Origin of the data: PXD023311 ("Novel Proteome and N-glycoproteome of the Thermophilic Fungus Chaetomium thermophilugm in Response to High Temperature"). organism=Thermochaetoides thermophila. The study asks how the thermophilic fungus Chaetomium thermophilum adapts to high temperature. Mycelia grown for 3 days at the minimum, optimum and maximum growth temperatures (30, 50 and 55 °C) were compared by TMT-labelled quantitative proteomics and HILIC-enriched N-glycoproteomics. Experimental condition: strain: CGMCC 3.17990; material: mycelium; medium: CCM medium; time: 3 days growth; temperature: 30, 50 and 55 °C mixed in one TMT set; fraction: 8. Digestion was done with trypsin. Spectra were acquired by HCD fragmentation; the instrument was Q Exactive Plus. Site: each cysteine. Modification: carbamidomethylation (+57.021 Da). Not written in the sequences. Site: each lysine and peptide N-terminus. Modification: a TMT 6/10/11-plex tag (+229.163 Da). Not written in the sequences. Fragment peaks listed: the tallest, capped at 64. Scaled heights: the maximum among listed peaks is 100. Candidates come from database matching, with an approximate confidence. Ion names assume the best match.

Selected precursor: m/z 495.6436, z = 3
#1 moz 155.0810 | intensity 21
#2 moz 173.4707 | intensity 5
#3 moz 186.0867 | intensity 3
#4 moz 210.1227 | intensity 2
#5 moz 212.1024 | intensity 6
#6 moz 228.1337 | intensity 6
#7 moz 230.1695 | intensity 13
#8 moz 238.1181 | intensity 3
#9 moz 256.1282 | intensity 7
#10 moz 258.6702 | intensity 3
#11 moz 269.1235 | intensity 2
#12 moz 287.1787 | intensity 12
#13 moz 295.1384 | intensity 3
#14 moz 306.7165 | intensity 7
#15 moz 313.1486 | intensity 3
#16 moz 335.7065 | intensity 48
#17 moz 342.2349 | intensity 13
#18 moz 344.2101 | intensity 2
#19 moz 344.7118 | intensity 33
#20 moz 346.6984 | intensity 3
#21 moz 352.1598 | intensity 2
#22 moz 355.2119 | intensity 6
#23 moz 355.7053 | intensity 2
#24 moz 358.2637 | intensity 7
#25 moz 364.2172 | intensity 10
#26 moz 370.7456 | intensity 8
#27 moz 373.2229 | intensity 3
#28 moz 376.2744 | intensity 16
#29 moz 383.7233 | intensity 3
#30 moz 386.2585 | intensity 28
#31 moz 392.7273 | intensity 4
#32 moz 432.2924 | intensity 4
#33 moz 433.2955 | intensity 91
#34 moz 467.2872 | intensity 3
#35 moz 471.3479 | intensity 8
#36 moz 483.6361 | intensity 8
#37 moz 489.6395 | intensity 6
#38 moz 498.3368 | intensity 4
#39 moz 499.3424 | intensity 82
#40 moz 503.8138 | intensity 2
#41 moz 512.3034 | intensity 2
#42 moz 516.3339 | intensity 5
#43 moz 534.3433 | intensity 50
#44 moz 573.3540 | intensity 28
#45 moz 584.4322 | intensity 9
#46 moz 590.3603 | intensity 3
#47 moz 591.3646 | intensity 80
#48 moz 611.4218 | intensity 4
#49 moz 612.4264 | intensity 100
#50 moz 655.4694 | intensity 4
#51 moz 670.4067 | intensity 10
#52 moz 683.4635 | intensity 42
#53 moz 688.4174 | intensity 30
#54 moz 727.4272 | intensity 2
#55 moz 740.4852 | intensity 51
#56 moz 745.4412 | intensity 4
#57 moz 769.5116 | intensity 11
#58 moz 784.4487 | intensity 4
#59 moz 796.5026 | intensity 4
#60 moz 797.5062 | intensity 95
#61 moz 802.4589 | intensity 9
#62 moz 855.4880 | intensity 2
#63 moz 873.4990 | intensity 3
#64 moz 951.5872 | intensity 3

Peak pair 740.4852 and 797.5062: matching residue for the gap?
That is a gap of 57.0210, so it matches glycine (G) (residue mass 57.0215).

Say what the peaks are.
376.27: y1 +K, 433.30: y2 +G, 534.34: y3 +T, 591.36: y4 +G, 688.42: y5 +P, 344.71: y5^2, 745.44: y6 +G, 373.22: y6^2, 802.46: y7 +G, 873.50: y8 +A, 386.26: b2 +GV, 499.34: b3 +L, 612.43: b4 +L, 683.46: b5 +A, 740.49: b6 +G, 797.51: b7 +G, 951.59: b9 +PG, 516.33: y3-H2O, 258.67: y3-H2O^2, 573.35: y4-H2O, 287.18: y4-H2O^2, 670.41: y5-H2O, 335.71: y5-H2O^2, 727.43: y6-H2O, 364.22: y6-H2O^2, 784.45: y7-H2O, 392.73: y7-H2O^2, 855.49: y8-H2O, 358.26: a2, 471.35: a3, 584.43: a4, 655.47: a5, 769.51: a7, 489.64: prec-H2O^3, 155.08: internal GP, 186.09: internal AGG, 212.10: internal GGP, 238.12: internal PGT-H2O, 256.13: internal PGT, 269.12: internal GGPG, 313.15: internal GPGT, 230.17: whole tag

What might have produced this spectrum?
GVLLAGGPGTGK
Confidence: very strong, 99%